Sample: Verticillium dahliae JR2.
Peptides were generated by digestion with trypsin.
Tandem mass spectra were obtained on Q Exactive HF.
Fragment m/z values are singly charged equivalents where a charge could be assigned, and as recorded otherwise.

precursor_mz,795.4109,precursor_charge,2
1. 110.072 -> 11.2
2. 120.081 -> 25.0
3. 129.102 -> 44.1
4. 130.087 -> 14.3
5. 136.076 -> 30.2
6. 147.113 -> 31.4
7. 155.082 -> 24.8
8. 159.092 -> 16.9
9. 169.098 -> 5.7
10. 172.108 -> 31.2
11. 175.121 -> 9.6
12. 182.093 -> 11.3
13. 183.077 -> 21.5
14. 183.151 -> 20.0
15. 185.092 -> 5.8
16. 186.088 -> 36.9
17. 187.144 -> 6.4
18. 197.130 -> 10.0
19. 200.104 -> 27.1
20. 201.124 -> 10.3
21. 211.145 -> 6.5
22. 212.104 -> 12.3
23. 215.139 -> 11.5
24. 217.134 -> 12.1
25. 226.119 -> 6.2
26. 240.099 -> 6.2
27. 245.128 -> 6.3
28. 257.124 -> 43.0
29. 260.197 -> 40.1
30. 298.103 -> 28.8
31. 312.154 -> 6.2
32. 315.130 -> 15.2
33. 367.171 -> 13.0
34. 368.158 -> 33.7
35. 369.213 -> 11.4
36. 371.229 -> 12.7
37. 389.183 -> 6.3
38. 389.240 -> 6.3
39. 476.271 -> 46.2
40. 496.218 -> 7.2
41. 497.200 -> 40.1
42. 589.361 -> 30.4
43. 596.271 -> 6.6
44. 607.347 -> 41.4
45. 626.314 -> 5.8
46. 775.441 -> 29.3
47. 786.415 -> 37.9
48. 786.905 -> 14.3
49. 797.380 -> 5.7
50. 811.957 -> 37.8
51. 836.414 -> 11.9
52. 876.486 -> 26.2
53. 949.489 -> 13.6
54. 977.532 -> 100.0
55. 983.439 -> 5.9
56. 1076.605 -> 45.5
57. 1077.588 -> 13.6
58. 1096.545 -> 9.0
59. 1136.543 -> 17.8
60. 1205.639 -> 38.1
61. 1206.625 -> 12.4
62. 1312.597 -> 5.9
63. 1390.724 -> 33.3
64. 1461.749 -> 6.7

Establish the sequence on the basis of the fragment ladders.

The precursor, m/z 795.4109 with charge state 2+, has neutral mass 1588.807 Da.

Stepping through the y ions from the C-terminus, beginning from water plus a proton (19.018):
y1 147.113: +128.095 = K
y2 260.197: +113.084 = L/I
y3 389.240: +129.043 = E
y4 476.271: +87.031 = S
y5 589.361: +113.090 = L/I
y6 775.441: +186.080 = W
y7 876.486: +101.045 = T
y8 977.532: +101.046 = T
y9 1076.605: +99.073 = V
y10 1205.639: +129.034 = E
y12 1390.724: +185.085 = tentatively A + N, or G + Q, order unknown
y13 1461.749: +71.025 = A
Gap from the last y ion to MH+: 128.07 = Q

Stepping through the b ions from the N-terminus, beginning from a proton (1.007):
b2 200.104: +199.097 = tentatively A + Q, order unknown
b3 257.124: +57.020 = G

Between the cleavages of b 257.124 and y 1205.639, by the precursor mass: 128.06 = Q

Peptide matched to the spectrum: QAGQEVTTWLSELK, computed mass 1588.810 Da. These steps cannot tell L from I.

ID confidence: confident, 99%
Peak labels: [(977.53, "y8"), (476.27, "y4"), (1076.61, "y9"), (129.10, "y1-18"), (257.12, "b3"), (497.20, "b5-17"), (260.20, "y2"), (1205.64, "y10"), (786.42, "p-18^2+"), (186.09, "internal GQ"), (368.16, "b4-17"), (1390.72, "y12"), (147.11, "y1"), (172.11, "a2"), (589.36, "y5"), (775.44, "y6"), (200.10, "b2"), (876.49, "y7"), (183.08, "b2-17"), (159.09, "imm. W"), (315.13, "internal GQE"), (130.09, "y1-17"), (786.91, "p-17^2+"), (367.17, "b4-18"), (371.23, "y3-18"), (182.09, "b2-18"), (201.12, "internal VT"), (1096.55, "b10-18"), (496.22, "b5-18"), (1461.75, "y13"), (596.27, "b6-17"), (389.18, "internal TTW"), (389.24, "y3"), (240.10, "b3-17"), (797.38, "b8-18")]